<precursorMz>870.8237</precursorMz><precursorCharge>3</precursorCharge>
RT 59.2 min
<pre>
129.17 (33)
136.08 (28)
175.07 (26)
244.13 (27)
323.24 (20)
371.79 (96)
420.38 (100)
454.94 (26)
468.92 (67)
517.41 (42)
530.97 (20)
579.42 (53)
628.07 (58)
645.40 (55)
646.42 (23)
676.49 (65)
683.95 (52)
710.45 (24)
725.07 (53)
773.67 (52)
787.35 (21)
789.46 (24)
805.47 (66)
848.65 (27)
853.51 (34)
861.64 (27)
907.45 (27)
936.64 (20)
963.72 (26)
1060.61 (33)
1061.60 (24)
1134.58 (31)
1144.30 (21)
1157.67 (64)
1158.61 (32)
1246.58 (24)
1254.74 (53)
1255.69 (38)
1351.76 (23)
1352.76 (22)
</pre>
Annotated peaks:
175.07  y1+
963.72  y8+
1060.61  y9+
530.97  y9++
1157.67  y10+
579.42  y10++
1254.74  y11+
628.07  y11++
1351.76  y12+
676.49  y12++
725.07  y13++
773.67  y14++
1144.30  y21++
853.51  b8-H2O+
1061.60  y9+ M+1
1158.61  y10+ M+1
1255.69  y11+ M+1
1352.76  y12+ M+1
Top hit: LIPPPQPQPPPPPPPPPPQQQPIR, 90%
PTMs: none | Formula: C124H192N32O30 | Monoisotopic mass: 2609.4482 Da | Error: +0.4 ppm | Cleavages seen: 9 of 23 | Protein match: RNA-binding protein 33 (Rbm33, Q9CXK9) | Position in protein: 360-383 | Protein's organism: Mus musculus | Neutral mass: 2609.449 Da

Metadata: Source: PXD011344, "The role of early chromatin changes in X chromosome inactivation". Taxonomy: Mus musculus. Conditions of this sample: strain: TX1072 female embryonic stem cell line or derived clone; material: embryonic stem cell nuclear extract; extract: anti-FLAG immunoprecipitation, on-bead digest. Digest: trypsin. Acquisition: HCD on Orbitrap Fusion. Low-resolution MS/MS; allow 0.5 m/z on fragment masses.